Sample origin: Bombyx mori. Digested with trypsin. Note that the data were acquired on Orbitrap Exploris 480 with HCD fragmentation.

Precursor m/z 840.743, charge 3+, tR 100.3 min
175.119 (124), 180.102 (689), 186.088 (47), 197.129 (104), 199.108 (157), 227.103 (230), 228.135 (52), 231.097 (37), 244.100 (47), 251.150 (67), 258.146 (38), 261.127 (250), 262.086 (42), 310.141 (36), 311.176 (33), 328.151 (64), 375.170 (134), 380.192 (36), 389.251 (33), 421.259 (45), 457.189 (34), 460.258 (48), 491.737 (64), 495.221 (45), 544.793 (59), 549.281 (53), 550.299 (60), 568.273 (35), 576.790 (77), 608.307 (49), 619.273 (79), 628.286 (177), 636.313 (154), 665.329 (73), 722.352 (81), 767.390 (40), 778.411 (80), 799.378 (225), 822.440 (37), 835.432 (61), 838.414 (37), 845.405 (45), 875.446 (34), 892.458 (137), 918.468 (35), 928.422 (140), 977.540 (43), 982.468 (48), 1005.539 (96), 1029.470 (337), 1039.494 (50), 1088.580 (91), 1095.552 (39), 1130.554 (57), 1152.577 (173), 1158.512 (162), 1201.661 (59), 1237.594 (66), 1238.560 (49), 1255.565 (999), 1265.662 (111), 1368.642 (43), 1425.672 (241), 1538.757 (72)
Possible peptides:
#1 LM[+15.9949]NLDLEHLGIPETEYSC[+57.0215]TIR, probability 99%
PTMs: oxidation on M2 and carbamidomethylation on C18
Formula: C108H174N28O37S2
Calculated monoisotopic mass: 2519.2036 Da
Matched intensity: 71%
Protein's organism: Bombyx mori
Measured neutral mass: 2519.207 Da
Peak identities:
175.12  y1
389.25  y3
549.28  y4
636.31  y5
799.38  y6
928.42  y7
1029.47  y8
1158.51  y9
1255.57  y10
628.29  y10²⁺
1368.64  y11
1425.67  y12
1538.76  y13
838.41  y14²⁺
1130.55  y19²⁺
261.13  b2
375.17  b3
845.41  b7
982.47  b8
491.74  b8²⁺
1095.55  b9
1152.58  b10
576.79  b10²⁺
1265.66  b11
197.13  b2-CH4SO
918.47  b8-CH4SO
1088.58  b10-CH4SO
568.27  b10-NH3²⁺
1201.66  b11-CH4SO
199.11  internal PE-CO
227.10  internal PE
228.14  internal NL
231.10  internal ET
251.15  internal HL
262.09  internal M[+15.9949]N
310.14  internal PET-H2O
328.15  internal PET
380.19  internal LEH
421.26  internal HLGI
495.22  internal DLEH